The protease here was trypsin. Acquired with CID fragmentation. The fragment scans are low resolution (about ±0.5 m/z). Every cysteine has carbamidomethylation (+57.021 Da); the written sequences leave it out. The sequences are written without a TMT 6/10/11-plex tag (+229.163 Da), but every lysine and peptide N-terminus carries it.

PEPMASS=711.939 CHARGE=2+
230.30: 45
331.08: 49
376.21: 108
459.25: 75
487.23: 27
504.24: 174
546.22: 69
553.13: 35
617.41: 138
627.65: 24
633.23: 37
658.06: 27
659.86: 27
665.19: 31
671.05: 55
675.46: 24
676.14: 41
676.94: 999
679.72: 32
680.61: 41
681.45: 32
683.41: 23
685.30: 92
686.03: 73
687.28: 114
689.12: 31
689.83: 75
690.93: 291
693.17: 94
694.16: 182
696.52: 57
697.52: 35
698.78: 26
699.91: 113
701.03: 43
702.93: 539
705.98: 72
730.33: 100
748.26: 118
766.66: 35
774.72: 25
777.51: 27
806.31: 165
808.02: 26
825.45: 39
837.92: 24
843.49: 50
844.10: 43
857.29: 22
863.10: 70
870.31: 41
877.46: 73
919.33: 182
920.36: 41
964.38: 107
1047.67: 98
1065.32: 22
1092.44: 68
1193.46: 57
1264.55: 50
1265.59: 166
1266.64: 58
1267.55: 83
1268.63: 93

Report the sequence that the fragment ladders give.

The precursor has m/z 711.939 and charge 2+, which gives a neutral mass of 1421.863 Da.

y ladder, read from the C-terminal end, beginning with water plus a proton (19.018):
y1 376.21: +357.19 = K(+229.16)
y2 504.24: +128.03 = Q
y3 617.41: +113.17 = L/I
y4 730.33: +112.92 = L/I
y5 877.46: +147.13 = F
y6 964.38: +86.92 = S
y7 1092.44: +128.06 = Q
Gap from the last y ion to MH+: 330.43 = T with the terminal +229.16

b ions, from the N-terminus, starting at a proton (1.007):
b1 331.08: +330.07 = T with the terminal +229.16
b2 459.25: +128.17 = Q
b3 546.22: +86.97 = S
b4 693.17: +146.95 = F
b5 806.31: +113.14 = L/I
b6 919.33: +113.02 = L/I
b7 1047.67: +128.34 = Q
How far from the last b ion to MH+ minus water? 357.19 = K(+229.16)

Peptide match TQSFLIQK; calc. mass 1421.865 Da. Note that the steps do not separate L from I.

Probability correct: 99%
Marked peaks:
precursor-H2O^2	702.93
b6	919.33
y2	504.24
b5	806.31
y3	617.41
y1	376.21
y6	964.38
y4	730.33
b7	1047.67
b4	693.17
b2	459.25
y5	877.46
b3	546.22
y7	1092.44
b1	331.08
b6 iso1	920.36
b4-NH3	676.14
y2-NH3	487.23